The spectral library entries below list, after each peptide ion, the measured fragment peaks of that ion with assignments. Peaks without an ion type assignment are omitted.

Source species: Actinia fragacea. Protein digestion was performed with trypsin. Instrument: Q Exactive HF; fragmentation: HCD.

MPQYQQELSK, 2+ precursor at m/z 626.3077
129.103 | 100 y1-H2O+
560.785 | 65 y9++
101.071 | 65 imm(Q)
147.113 | 47 y1+
104.053 | 46 imm(M)
895.453 | 41 y7+
136.076 | 41 imm(Y)
234.145 | 29 y2+
1023.513 | 25 y8+
130.087 | 23 y1-NH3+
1120.562 | 18 y9+
389.184 | 17 internal-PQY
102.055 | 17 imm(E)
552.274 | 16 y9-NH3++
1006.488 | 16 y8-NH3+
503.253 | 15 y8-H2O++
201.106 | 14 a2+
732.390 | 13 y6+
604.325 | 10 y5+
357.159 | 9 b3+
Posterior probability: 99%

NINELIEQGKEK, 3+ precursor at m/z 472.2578
200.140 | 100 a2+
129.103 | 53 y1-H2O+
718.372 | 36 y6+
147.113 | 31 y1+
831.456 | 29 y7+
357.177 | 29 internal-INE
228.135 | 20 b2+
102.055 | 19 imm(E)
944.540 | 18 y8+
461.272 | 18 y4+
589.330 | 17 y5+
130.087 | 17 y1-NH3+
572.305 | 12 y5-NH3+
700.359 | 12 y6-H2O+
101.071 | 11 imm(Q)
416.233 | 11 y7++
258.145 | 10 y2-H2O+
594.316 | 8 y10++
Posterior probability: 99%

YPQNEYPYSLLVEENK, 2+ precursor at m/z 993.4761
1191.626 | 100 y10+
632.268 | 43 b5+
519.241 | 37 y4+
129.103 | 33 y1-H2O+
1354.688 | 29 y11+
261.156 | 28 y2+
618.306 | 26 y5+
795.331 | 26 b6+
136.076 | 25 imm(Y)
469.207 | 25 internal-PQNE
101.071 | 25 imm(Q)
233.129 | 22 a2+
731.391 | 22 y6+
615.240 | 21 b5-NH3+
1597.764 | 17 y13+
261.124 | 17 b2+
604.272 | 17 a5+
147.113 | 17 y1+
372.187 | 16 y3-H2O+
911.942 | 16 y15++
574.325 | 14 internal-PYSLL
778.302 | 13 b6-NH3+
931.500 | 13 y8+
1483.723 | 12 y12+
Posterior probability: 99%

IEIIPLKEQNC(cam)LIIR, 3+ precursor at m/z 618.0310
243.134 | 100 b2+
692.392 | 90 y11++
215.139 | 57 a2+
1045.543 | 34 y8+
356.218 | 25 b3+
587.323 | 25 y9++
183.149 | 23 internal-IP-CO
175.119 | 19 y1+
916.501 | 18 y7+
199.181 | 17 internal-II-CO
1173.638 | 17 y9+
211.144 | 13 internal-IP
788.445 | 13 y6+
748.933 | 13 y12++
643.865 | 12 y10++
1383.777 | 12 y11+
102.055 | 9 imm(E)
339.239 | 9 internal-PLK
683.882 | 8 y11-NH3++
468.282 | 7 internal-PLKE
288.203 | 7 y2+
227.176 | 7 internal-II
101.071 | 7 imm(Q)
1286.729 | 6 y10+
240.135 | 6 internal-KE-H2O
258.146 | 5 internal-KE
514.372 | 5 y4+
133.043 | 5 imm(C(cam))
401.288 | 5 y3+
242.187 | 5 internal-LK
Posterior probability: 99%

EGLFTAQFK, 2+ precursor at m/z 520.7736
120.081 | 100 imm(F)
594.321 | 43 y5+
741.389 | 29 y6+
294.180 | 28 y2+
129.102 | 26 y1-H2O+
493.275 | 25 y4+
187.071 | 24 b2+
147.112 | 24 y1+
102.055 | 15 a1+
101.071 | 12 imm(Q)
130.086 | 11 y1-NH3+
169.060 | 10 b2-H2O+
301.149 | 8 internal-TAQ
422.237 | 8 y3+
405.208 | 8 y3-NH3+
448.216 | 7 internal-FTAQ
159.076 | 7 a2+
723.380 | 6 y6-H2O+
404.228 | 6 y3-H2O+
Posterior probability: 99%